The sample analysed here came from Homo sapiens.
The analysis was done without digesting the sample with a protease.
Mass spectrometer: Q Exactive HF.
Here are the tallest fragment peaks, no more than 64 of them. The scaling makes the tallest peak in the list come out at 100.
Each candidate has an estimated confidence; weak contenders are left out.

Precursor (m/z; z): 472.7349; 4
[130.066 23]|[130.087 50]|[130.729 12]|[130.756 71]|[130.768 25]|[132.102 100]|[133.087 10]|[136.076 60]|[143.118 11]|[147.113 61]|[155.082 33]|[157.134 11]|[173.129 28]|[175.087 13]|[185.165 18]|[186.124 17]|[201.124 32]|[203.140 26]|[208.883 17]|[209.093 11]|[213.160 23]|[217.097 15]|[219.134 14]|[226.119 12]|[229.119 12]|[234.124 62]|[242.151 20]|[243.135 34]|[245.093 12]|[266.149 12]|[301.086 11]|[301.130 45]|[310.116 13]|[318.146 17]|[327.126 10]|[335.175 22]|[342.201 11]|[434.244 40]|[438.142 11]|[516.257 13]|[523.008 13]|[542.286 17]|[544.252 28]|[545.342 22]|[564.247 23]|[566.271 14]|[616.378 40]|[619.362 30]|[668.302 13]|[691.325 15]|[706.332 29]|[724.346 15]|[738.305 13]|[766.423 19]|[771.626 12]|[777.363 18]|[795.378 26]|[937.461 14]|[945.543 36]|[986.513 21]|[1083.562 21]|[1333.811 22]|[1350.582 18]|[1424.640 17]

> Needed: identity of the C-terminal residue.
Residue: lysine (K).

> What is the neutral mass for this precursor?
Neutral mass: 1886.910 Da; formula: (m/z − 1.00728) × 4.

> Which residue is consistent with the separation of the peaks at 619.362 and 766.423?
Measured gap 147.061 versus residue mass 147.068: a match to phenylalanine (F).

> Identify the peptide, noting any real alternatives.
NFDKYHPGYFGKVGMK (prob. 0.99)

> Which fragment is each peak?
y1 147.113, y3 335.175, y4 434.244, y6 619.362, y7 766.423, y9 986.513, y10 1083.562, y10^2+ 542.286, b5 668.302, y1-NH3 130.087, y3-NH3 318.146, b2-NH3 245.093, a2 234.124, int. DKYH 544.252, immonium Y 136.076

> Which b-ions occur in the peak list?
b5.